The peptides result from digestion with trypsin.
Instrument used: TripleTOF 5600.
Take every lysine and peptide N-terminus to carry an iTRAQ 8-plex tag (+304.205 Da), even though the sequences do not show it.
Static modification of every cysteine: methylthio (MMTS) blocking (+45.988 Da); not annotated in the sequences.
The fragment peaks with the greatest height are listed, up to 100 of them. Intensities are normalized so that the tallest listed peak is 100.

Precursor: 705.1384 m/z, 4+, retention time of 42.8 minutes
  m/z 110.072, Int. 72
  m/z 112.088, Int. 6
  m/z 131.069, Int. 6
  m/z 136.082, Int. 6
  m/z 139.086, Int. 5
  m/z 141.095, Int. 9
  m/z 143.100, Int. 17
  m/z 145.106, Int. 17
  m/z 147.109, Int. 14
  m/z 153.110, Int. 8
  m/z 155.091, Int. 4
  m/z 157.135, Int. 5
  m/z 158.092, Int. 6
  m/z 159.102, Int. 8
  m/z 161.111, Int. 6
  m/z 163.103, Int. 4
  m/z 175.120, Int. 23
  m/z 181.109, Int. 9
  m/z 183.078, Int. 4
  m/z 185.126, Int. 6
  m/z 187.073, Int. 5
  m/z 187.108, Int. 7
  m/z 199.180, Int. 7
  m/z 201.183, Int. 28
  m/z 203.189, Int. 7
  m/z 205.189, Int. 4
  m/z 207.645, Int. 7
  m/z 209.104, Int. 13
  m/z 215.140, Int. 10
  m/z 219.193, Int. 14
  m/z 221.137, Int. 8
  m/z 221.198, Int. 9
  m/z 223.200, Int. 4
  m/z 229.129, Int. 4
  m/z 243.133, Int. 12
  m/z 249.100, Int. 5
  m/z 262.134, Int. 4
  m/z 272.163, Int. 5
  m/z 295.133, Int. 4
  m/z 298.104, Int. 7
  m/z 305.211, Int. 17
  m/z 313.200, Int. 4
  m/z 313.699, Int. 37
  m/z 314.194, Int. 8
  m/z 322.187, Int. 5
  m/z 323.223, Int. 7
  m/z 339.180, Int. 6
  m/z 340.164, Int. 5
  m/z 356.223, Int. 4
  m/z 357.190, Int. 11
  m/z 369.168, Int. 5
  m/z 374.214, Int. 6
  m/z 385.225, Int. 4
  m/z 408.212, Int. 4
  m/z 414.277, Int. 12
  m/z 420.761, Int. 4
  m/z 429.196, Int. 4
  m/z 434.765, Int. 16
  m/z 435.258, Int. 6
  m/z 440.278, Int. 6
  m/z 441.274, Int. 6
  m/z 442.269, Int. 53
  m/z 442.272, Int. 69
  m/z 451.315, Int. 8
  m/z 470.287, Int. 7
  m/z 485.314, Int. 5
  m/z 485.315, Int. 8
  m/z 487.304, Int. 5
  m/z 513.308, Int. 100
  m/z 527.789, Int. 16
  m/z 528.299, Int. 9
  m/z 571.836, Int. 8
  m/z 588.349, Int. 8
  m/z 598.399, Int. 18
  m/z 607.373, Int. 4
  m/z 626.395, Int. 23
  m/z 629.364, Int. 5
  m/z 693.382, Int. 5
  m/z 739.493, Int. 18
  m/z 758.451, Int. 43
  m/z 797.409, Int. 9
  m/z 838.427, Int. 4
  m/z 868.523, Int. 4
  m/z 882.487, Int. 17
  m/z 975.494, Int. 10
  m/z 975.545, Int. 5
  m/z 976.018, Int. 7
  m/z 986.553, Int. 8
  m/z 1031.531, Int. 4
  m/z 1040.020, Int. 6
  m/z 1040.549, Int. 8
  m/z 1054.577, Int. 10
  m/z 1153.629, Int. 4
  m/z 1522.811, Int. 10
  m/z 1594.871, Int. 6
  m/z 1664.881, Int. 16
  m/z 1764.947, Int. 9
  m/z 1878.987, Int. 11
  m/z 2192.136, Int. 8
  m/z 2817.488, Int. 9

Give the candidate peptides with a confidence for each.
HALLEADVAAHQDRIDGITIQAR (99%)

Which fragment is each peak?
110.072 (imm(H)), 112.088 (imm(R-NH3)), 158.092 (y1-NH3), 175.120 (y1), 181.109 (int. AH-CO), 187.073 (int. AD), 209.104 (int. AH), 215.140 (int. IT), 229.129 (y2-NH3), 243.133 (int. LE), 272.163 (int. GIT), 305.211 (tag ion), 313.699 (b3^2+), 357.190 (y3-NH3), 374.214 (y3), 414.277 (a1), 429.196 (int. LEAD), 434.765 (b5^2+), 442.272 (b1), 470.287 (b6^2+), 485.314 (a2), 487.304 (y4), 513.308 (b2), 527.789 (b7^2+), 571.836 (y10^2+), 588.349 (y5), 598.399 (a3), 626.395 (b3), 693.382 (y12^2+), 758.451 (y7), 838.427 (b13^2+), 868.523 (b5), 882.487 (y16^2+), 975.494 (y18^2+), 986.553 (y9), 1031.531 (y19-NH3^2+), 1040.020 (y19^2+), 1054.577 (b7), 1522.811 (y13), 1664.881 (y15), 1878.987 (y17), 2192.136 (y20)

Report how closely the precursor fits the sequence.
Expected m/z 705.1373; deviation +1.6 ppm.

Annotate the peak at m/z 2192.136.
At m/z 2192.136 the ion is y20, which denotes the last 20 residues (LEADVAAHQDRIDGITIQAR), charge 1+.

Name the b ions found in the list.
b1, b2, b3, b5, b6, b7 and b13.

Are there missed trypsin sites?
After R14; 1 in total.